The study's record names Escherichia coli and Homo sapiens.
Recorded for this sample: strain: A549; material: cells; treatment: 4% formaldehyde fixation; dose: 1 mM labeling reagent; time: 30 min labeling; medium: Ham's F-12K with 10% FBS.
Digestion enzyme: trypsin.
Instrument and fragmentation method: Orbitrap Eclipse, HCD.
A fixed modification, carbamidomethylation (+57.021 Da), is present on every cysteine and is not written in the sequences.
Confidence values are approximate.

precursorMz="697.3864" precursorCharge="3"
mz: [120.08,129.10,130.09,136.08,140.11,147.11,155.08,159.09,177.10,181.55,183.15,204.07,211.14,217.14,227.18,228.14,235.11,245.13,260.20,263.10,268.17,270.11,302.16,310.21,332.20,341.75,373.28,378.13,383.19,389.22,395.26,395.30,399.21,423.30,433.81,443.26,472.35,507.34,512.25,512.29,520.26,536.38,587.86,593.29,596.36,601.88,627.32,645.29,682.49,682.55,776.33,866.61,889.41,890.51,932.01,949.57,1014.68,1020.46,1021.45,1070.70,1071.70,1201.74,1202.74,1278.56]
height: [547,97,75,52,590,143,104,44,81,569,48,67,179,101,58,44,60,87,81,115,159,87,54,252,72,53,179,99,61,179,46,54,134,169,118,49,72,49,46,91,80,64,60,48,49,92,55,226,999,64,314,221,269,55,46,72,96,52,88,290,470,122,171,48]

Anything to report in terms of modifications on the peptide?
Yes. To report: propionylation on K12.

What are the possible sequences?
FDDPGLMLMGFK(prop)PLVLLK (confidence 90%)

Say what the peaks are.
imm. F 120.08, y1-H2O 129.10, y1-NH3 130.09, y1 147.11, internal PG 155.08, internal PL-CO 183.15, internal PL 211.14, internal LM-CO 217.14, internal LL 227.18, a2 235.11, internal LM 245.13, y2 260.20, b2 263.10, internal PGL 268.17, internal DPG 270.11, internal GLM 302.16, internal PLV 310.21, internal FK(prop) 332.20, y6²⁺ 341.75, y3 373.28, b3 378.13, internal DPGL 383.19, internal GFK(prop) 389.22, internal K(prop)PL 395.26, internal PGLM 399.21, internal PLVL 423.30, y7²⁺ 433.81, y4 472.35, y8²⁺ 507.34, internal PGLML 512.29, internal MGFK(prop) 520.26, internal PLVLL 536.38, b6 645.29, y6 682.49, b7 776.33, y7 866.61, b8 889.41, b9 1020.46, y9 1070.70, y10 1201.74, y10 M+1 1202.74

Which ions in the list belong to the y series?
y1, y2, y3, y4, y6, y7, y8, y9 and y10.

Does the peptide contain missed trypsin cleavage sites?
Missed sites: 0.

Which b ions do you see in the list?
b2, b3, b6, b7, b8 and b9.

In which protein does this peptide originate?
X-ray repair cross-complementing protein 6 (XRCC6, P12956, Homo sapiens), residues 340 to 357.